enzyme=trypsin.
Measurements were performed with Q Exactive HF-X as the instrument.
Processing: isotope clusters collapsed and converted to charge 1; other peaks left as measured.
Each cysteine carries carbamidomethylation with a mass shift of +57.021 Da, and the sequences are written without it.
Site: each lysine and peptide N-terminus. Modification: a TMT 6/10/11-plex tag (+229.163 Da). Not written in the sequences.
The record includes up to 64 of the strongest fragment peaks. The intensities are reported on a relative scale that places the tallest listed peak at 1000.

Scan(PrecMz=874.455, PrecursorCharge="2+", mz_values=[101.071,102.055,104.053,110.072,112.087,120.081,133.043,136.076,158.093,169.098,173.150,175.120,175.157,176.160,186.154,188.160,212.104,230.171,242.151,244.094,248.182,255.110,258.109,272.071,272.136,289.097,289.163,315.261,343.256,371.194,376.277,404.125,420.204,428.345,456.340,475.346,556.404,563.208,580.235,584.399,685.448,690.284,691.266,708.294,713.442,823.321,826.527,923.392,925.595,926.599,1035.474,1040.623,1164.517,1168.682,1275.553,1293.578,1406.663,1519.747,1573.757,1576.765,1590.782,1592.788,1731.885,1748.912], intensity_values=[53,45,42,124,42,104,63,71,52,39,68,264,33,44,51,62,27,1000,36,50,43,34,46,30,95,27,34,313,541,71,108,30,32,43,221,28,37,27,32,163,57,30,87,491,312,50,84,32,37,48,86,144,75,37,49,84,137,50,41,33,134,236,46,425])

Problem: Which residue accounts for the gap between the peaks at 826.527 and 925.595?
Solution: With a residue mass of 99.068, valine (V) matches the gap of 99.068.

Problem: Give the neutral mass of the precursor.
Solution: The calculation (m/z − 1.00728) × 2 returns 1746.895 Da.

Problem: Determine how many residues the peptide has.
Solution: Number of residues: 12.

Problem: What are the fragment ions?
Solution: 101.071 = imm. Q, 102.055 = imm. E, 104.053 = imm. M, 112.087 = imm. R-NH3, 133.043 = imm. C(cam), 158.093 = y1-NH3, 175.120 = y1, 230.171 = cleaved tag, 242.151 = int LQ, 244.094 = int DQ, 258.109 = int QE, 272.136 = y2-NH3, 289.097 = int QC, 289.163 = y2, 315.261 = a1, 343.256 = b1, 371.194 = int LQE, 404.125 = int DQC, 420.204 = y3, 428.345 = a2, 456.340 = b2, 556.404 = a3, 563.208 = y4-NH3, 580.235 = y4, 584.399 = b3, 685.448 = a4, 691.266 = y5-NH3, 708.294 = y5, 713.442 = b4, 823.321 = y6, 826.527 = b5, 925.595 = b6, 1035.474 = y8, 1040.623 = b7, 1164.517 = y9, 1168.682 = b8, 1275.553 = y10-NH3

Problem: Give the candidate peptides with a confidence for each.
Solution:
- LLQEIVDQCMNR | very strong

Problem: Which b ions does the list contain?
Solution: b1, b2, b3, b4, b5, b6, b7 and b8.